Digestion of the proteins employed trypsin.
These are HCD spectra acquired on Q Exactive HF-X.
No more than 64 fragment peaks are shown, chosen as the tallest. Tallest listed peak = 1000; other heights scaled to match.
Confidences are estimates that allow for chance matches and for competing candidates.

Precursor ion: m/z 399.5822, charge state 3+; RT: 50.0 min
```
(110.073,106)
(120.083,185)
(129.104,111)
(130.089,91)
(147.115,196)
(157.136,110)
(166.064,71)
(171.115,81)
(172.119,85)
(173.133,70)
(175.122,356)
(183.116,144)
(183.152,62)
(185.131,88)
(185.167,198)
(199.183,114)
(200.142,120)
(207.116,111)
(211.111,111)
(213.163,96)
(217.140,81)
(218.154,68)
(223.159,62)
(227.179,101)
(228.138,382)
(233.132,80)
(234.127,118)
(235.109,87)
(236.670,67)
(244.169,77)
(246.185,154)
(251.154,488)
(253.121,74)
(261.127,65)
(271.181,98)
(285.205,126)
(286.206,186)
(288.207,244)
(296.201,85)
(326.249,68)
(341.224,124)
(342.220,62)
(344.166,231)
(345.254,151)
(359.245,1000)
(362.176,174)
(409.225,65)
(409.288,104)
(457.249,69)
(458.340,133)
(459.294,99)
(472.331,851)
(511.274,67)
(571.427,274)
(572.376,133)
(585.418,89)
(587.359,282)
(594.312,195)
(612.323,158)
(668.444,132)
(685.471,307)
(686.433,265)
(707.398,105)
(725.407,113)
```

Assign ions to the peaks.
175.12 is y(1)+ +R, 288.21 is y(2)+ +L, 359.25 is y(3)+ +A, 472.33 is y(4)+ +L, 236.67 is y(4)++, 585.42 is y(5)+ +L, 251.15 is b(2)+ +LH, 511.27 is b(4)+ +PY, 612.32 is b(5)+ +T, 725.41 is b(6)+ +L, 271.18 is y(2)-NH3+, 342.22 is y(3)-NH3+, 594.31 is b(5)-H2O+, 707.40 is b(6)-H2O+, 223.16 is a(2)+, 157.14 is internal LA-CO, 185.13 is internal LA, 199.18 is internal LL-CO, 227.18 is internal LL, 233.13 is internal PY-CO, 261.13 is internal PY, 344.17 is internal PYT-H2O, 362.18 is internal PYT, 110.07 is H immonium

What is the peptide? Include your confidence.
LHPYTLLALR (confidence 99%)

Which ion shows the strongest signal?
The peak at m/z 359.245 is the ion y(3)+, which here means the last 3 residues (ALR), charge 1+.

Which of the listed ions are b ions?
b2, b4, b5 and b6.

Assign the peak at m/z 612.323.
Identity of m/z 612.323: b(5)+ - the first 5 residues (LHPYT), charge 1+.